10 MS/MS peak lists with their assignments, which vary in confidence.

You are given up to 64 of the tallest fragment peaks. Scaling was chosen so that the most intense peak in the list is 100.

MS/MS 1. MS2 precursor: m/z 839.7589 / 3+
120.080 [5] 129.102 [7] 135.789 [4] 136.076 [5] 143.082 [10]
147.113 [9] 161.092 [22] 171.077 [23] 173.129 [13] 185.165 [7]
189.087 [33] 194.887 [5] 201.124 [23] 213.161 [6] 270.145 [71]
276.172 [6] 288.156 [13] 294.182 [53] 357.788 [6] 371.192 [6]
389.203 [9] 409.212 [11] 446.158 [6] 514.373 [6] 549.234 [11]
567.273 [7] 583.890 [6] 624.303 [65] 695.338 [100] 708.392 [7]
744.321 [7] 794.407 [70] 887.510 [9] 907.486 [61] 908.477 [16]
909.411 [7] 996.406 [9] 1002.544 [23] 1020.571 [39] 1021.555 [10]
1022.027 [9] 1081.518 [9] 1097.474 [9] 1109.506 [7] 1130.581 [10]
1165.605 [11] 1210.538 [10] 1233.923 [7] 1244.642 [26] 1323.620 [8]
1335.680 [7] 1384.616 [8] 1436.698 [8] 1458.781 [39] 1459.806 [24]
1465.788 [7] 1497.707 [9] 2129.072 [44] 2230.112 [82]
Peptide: STVTSIDW[Dioxidation]HPNNILLVAGSADFK - 80%
Annotated peaks: y7 695.338, y20 2230.112, b3-H2O 270.145, y8 794.407, y6 624.303, y9 907.486, y2 294.182, y19 2129.072, y14 1458.781, y10 1020.571, b2 189.087, b2-H2O 171.077, TV internal 201.124, a2 161.092, b3 288.156, TV-CO internal 173.129, y3 409.212, b4 389.203, y1 147.113, b13 1497.707, b12 1384.616, y1-H2O 129.102, y5 567.273, LV-CO internal 185.165, LV internal 213.161, b4-H2O 371.192, y2-H2O 276.172, imm F 120.080

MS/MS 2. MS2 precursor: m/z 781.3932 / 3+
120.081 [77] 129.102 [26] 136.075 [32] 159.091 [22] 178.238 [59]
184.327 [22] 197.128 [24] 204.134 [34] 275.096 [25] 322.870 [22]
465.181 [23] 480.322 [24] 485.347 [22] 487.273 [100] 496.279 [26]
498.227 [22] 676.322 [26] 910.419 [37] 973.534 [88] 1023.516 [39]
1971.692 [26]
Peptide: KFDGVESFLTEDPM[Oxidation]DLLLAGK isolated at M+1 - 85%
Annotated peaks: y9++ 487.273, y9 973.534, imm F 120.081, b9 1023.516, b8 910.419, y2 204.134, b6 676.322, y1-H2O 129.102

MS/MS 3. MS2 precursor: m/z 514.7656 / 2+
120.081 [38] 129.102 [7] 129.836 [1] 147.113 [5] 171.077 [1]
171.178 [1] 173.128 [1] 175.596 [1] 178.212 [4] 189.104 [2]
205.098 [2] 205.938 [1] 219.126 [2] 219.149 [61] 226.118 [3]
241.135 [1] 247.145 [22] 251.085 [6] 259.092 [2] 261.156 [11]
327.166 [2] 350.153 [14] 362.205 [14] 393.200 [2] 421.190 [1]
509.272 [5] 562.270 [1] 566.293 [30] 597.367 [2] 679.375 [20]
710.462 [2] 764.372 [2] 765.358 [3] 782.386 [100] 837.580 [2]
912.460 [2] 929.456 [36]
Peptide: VFCIGFTNK - 99%
Annotated peaks: y7 782.386, a2 219.149, imm F 120.081, y8 929.456, y5 566.293, b2 247.145, y6 679.375, y3 362.205, b3 350.153, y2 261.156, y1-H2O 129.102, FC internal 251.085, y1 147.113, y4 509.272, y7-NH3 765.358, y7-H2O 764.372, GF internal 205.098, FCIG internal 421.190

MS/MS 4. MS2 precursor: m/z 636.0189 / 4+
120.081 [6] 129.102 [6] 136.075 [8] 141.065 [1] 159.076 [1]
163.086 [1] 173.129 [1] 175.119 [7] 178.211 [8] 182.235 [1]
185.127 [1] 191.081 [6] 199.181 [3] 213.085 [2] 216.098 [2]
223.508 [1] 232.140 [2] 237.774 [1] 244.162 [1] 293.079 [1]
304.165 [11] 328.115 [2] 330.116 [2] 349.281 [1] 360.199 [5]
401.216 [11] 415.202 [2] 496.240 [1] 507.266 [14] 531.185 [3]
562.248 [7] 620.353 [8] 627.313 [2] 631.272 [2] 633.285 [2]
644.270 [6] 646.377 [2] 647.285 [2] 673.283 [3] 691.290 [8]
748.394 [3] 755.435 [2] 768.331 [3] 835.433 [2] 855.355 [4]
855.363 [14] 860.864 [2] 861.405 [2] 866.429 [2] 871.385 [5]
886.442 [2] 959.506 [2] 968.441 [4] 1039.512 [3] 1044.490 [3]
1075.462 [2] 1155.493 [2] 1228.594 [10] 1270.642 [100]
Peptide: DDYHLPDGELHVPDDMEEEER isolated at M+1 - 90%
Annotated peaks: y2 304.165, imm Y 136.075, y5 691.290, y4 562.248, y1 175.119, b5 644.270, y5-H2O 673.283, b4 531.185, b10 1155.493, prec-H2O++++ 631.272

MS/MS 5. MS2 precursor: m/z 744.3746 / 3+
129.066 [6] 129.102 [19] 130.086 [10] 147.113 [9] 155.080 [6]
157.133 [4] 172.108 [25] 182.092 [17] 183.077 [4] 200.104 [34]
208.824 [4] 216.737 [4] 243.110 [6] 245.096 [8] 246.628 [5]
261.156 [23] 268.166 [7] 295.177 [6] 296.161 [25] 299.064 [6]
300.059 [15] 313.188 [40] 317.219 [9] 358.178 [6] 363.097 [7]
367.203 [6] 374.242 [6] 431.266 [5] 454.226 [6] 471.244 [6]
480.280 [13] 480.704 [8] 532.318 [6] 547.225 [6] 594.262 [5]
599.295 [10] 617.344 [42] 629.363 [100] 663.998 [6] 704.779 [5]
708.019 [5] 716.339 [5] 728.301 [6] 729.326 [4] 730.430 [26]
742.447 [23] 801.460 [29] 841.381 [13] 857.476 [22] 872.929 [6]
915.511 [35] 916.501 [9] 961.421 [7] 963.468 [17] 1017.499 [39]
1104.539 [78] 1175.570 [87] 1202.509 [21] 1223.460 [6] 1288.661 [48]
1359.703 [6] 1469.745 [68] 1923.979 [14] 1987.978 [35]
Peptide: GANPM[Oxidation]LKDDEDLNAIHYAVK isolated at M+1 - 85%
Annotated peaks: y5 617.344, y8 915.511, y17 1987.978, y7 801.460, y6 730.430, b11 1202.509, y1-H2O 129.102, y17-CH4SO 1923.979, y4 480.280, y1-NH3 130.086, y1 147.113, y3 317.219, b2 129.066, PM[Oxidation]L internal 358.178, b3 243.110

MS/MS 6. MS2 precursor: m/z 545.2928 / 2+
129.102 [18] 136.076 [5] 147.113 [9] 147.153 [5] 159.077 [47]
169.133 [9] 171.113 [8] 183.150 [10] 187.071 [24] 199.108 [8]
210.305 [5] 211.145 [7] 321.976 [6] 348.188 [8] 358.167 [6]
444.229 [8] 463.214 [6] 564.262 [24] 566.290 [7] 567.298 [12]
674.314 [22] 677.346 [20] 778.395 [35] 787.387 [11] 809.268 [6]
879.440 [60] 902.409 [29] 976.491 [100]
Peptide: LPTTLTN[Deamidated]SNK - 90%; LPTTLTNSN[Deamidated]K - 10%
Annotated peaks (best match): y9 976.491, y8 879.440, y7 778.395, y5 564.262, y6 677.346, y1-H2O 129.102, a2 183.150, y1 147.113, PT-CO internal 171.113, PT internal 199.108, y3 348.188, b2 211.145, y4 463.214

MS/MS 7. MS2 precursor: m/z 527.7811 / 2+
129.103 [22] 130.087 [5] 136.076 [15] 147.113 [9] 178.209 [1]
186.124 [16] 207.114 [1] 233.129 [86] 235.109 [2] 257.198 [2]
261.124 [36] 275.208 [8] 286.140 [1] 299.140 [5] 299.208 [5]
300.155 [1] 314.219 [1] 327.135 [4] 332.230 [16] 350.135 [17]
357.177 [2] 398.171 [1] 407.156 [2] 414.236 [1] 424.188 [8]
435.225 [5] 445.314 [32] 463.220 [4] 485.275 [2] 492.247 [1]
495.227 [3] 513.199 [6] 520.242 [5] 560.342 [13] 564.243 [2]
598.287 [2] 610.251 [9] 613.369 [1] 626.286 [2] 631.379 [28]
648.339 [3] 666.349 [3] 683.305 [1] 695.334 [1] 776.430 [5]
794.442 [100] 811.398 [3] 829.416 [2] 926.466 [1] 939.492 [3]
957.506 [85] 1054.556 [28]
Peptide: PYYADLGKK - 99%
Annotated peaks: y7 794.442, a2 233.129, y8 957.506, b2 261.124, y4 445.314, y6 631.379, prec 1054.556, y1-H2O 129.103, YAD internal 350.135, y3 332.230, GK internal 186.124, imm Y 136.076, y5 560.342, b5 610.251, y1 147.113, y2 275.208, b3 424.188, YYAD internal 513.199, y1-NH3 130.087, y7-H2O 776.430, YY-CO internal 299.140, LGK internal 299.208, YY internal 327.135, YADL internal 463.220, y8-H2O 939.492, b4 495.227, YA internal 235.109, y2-H2O 257.198, ADLG internal 357.177, ADL internal 300.155, DLG internal 286.140, y3-H2O 314.219, YYA internal 398.171, YA-CO internal 207.114, y6-H2O 613.369, DLGK internal 414.236

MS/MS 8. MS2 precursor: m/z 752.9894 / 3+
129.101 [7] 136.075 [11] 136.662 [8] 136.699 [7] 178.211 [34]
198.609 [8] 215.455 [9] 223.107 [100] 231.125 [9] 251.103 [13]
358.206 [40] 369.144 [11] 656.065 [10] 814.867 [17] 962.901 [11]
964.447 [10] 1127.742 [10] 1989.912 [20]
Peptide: SYEM[Oxidation]TPSHQQSFESDQPNK isolated at M+1 - 60%
Annotated peaks: a2 223.107, y3 358.206, y14++ 814.867, b2 251.103, imm Y 136.075, y8 964.447, y1-H2O 129.101

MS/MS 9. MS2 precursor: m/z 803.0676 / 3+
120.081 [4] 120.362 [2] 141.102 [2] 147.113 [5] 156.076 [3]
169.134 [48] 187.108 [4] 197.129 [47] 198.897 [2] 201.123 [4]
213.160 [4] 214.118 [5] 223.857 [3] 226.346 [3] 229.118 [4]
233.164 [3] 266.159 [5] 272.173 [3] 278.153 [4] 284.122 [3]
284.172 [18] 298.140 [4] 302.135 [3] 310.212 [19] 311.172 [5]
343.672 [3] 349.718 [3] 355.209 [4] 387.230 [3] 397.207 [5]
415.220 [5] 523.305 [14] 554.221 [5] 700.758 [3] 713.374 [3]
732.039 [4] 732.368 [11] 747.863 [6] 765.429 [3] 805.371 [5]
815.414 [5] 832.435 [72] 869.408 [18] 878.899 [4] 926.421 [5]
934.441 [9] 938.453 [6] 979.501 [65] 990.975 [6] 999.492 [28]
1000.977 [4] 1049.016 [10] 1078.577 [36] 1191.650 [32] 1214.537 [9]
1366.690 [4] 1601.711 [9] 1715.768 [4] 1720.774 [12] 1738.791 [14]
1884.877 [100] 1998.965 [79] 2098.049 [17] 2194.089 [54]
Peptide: [Carbamyl]-GIPVIFQDELEERGEEPAAHK - 70%
Annotated peaks: b16 1884.877, y19 2194.089, y17++ 999.492, IPV internal 310.212, y15++ 869.408, y2 284.172, y5 523.305, y15-NH3 1720.774, y18++ 1049.016, b16-NH3++ 934.441, y17-NH3++ 990.975, y13++ 747.863, y14++ 805.371, y1 147.113, b2 214.118, b3 311.172, y2-H2O 266.159, EPA internal 298.140, imm F 120.081, y3 355.209

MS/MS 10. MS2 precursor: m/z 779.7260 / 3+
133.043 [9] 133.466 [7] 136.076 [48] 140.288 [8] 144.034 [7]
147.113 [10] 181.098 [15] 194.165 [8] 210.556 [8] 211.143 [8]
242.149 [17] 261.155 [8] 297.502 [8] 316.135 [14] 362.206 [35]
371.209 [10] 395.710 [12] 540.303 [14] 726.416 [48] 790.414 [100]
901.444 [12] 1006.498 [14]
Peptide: LQQPITLDVYC[Carbamidomethyl]SQPM[Oxidation]AITGGK isolated at M+1 - 85%
Annotated peaks: y8 790.414, y8-CH4SO 726.416, imm Y 136.076, y4 362.206, b2 242.149, PITLD internal 540.303, y8++ 395.710, y9-NH3 901.444, y1 147.113, imm C(cam) 133.043, PI internal 211.143, y3 261.155

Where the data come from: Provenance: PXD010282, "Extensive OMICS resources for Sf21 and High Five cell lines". Species in the dataset: Spodoptera frugiperda and Trichoplusia ni. For digestion, trypsin was used. Peaks come from MaxQuant's processed lists, in which most multiply charged fragments are given as 1+.